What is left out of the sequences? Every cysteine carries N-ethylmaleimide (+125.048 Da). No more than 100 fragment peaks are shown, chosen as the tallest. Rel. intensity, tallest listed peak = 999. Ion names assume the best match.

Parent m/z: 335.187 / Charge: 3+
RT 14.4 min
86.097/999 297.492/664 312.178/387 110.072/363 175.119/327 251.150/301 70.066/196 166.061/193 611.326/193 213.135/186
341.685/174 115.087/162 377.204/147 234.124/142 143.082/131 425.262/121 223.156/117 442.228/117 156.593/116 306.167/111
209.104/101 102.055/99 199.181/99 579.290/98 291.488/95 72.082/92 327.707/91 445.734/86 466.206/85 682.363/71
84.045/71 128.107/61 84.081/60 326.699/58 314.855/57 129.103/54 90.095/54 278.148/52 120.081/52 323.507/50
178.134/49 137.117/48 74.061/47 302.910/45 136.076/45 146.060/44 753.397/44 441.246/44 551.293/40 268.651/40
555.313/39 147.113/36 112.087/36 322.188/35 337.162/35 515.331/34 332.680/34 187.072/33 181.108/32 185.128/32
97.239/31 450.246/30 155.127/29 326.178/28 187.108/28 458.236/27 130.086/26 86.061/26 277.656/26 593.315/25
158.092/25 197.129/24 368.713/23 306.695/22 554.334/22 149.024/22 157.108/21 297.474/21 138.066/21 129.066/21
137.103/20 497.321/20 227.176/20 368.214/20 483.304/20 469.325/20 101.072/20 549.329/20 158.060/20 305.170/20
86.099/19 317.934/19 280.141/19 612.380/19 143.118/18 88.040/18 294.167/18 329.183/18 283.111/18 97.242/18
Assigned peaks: immonium E-H2O at 84.045; immonium L/I at 86.097; int. AG-CO at 101.072; immonium E at 102.055; immonium H at 110.072; immonium R-NH3 at 112.087; int. AA-CO at 115.087; int. AG at 129.066; int. AA at 143.082; y2++ at 156.593; y1-H2O at 157.108; y1-NH3 at 158.092; y1 at 175.119; int. HA-CO at 181.108; int. GE at 187.072; int. HA at 209.104; y3++ at 213.135; a2 at 223.156; b2 at 251.150; y4-H2O++ at 268.651; y4++ at 277.656; int. HAA at 280.141; y2-H2O at 294.167; y8+++ at 297.492; y5++ at 306.167; y2 at 312.178; b3 at 322.188; prec-H2O+++ at 329.183; y6-H2O++ at 332.680; int. HAAG at 337.162; y6++ at 341.685; y7++ at 377.204; y3 at 425.262; y8++ at 445.734; b5 at 450.246; a6 at 551.293; b6 at 579.290; y5-H2O at 593.315; y5 at 611.326; y6 at 682.363; y7 at 753.397
Interpretation: LHAAGEIHR
Assignment confidence: 99%
Alternative assignments: nothing close
Mods: none | Formula: C43H70N16O12 | Calculated monoisotopic mass: 1002.5359 Da | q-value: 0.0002 | Precursor neutral mass: 1002.539 Da | Residues whose order the peaks leave open: none

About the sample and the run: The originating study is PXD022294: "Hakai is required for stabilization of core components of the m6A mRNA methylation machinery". The sample originates from Drosophila melanogaster. The enzyme used for digestion was trypsin. Tandem mass spectra were obtained on Q Exactive Plus by means of HCD fragmentation.